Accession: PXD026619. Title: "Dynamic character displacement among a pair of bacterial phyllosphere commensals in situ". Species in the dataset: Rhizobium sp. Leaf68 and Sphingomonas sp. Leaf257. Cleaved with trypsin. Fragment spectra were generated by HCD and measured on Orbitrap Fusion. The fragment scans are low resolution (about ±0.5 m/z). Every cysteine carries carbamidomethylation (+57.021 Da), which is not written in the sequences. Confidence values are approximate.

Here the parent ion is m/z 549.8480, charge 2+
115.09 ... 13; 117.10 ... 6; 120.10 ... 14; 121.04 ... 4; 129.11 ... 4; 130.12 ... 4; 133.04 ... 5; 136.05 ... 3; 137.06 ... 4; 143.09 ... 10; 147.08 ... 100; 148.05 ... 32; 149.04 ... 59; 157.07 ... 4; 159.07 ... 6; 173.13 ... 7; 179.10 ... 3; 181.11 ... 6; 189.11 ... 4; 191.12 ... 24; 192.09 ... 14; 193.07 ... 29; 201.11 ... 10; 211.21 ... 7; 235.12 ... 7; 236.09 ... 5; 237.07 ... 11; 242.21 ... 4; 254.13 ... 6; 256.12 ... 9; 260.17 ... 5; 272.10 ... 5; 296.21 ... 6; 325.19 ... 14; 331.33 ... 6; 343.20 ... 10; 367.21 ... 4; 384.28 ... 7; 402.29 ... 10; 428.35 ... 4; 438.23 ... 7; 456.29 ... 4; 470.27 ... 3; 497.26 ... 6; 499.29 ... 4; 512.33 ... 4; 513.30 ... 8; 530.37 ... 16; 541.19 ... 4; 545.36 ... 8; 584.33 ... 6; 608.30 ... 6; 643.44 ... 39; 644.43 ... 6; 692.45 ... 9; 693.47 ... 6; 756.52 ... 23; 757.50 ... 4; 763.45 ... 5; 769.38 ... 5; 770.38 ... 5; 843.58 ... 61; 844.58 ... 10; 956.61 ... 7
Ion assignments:
147.08,y(1)+
843.58,y(8)+
643.44,y(6)+
756.52,y(7)+
530.37,y(5)+
325.19,b(4)-H2O+
115.09,a(2)+
143.09,b(2)+
402.29,y(4)+
844.58,y(8)+ M+1
343.20,b(4)+
256.12,b(3)+
513.30,y(5)-NH3+
438.23,b(5)-H2O+
384.28,y(4)-H2O+
956.61,y(9)+
644.43,y(6)+ M+1
331.33,y(3)+
260.17,y(2)+
456.29,b(5)+
512.33,y(5)-H2O+
428.35,a(5)+
129.11,y(1)-H2O+
757.50,y(7)+ M+1
242.21,y(2)-H2O+
First choice: AAISLIQAAIK, probability 0.99
Modifications: none; Formula: C50H91N13O14; Monoisotopic mass: 1097.6808 Da; Intensity explained: 52%; Bond coverage: 9 of 10